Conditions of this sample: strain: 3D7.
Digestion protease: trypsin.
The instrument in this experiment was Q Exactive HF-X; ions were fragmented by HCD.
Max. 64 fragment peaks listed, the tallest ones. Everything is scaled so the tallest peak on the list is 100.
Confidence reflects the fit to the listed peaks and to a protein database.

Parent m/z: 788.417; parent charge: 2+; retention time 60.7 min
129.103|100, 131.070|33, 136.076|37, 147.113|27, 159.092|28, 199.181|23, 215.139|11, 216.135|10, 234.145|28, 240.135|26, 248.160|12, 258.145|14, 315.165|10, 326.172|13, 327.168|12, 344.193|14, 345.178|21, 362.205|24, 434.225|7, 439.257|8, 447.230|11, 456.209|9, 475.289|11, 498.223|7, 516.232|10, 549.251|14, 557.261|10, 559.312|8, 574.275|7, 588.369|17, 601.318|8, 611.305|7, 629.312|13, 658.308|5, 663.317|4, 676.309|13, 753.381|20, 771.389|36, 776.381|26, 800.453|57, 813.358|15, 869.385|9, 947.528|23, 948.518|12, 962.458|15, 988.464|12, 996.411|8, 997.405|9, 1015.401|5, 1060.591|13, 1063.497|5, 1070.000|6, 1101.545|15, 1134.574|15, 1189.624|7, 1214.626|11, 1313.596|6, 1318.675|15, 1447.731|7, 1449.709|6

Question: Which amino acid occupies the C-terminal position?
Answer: K, that is, lysine.

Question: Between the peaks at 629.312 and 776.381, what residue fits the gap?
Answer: Difference 147.069, in line with phenylalanine (F) (residue mass 147.068).

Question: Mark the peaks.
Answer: y(1)-18 129.103, y(1) 147.113, y(2)-18 216.135, y(2) 234.145, b(2)-18 240.135, b(2) 258.145, int PDL 326.172, y(3)-18 344.193, y(3)-17 345.178, y(3) 362.205, int PDLI 439.257, y(4) 475.289, b(4)-18 498.223, b(4) 516.232, y(5) 588.369, a(5) 601.318, b(5)-18 611.305, b(5) 629.312, b(6) 776.381, y(7) 800.453, y(8) 947.528, b(8) 988.464, y(9) 1060.591, b(9) 1101.545, y(10) 1189.624, b(10) 1214.626, y(11) 1318.675, y(12) 1447.731

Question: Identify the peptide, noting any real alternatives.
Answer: KEEELFPDLIQSK 0.99

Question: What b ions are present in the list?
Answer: b2, b4, b5, b6, b8, b9 and b10.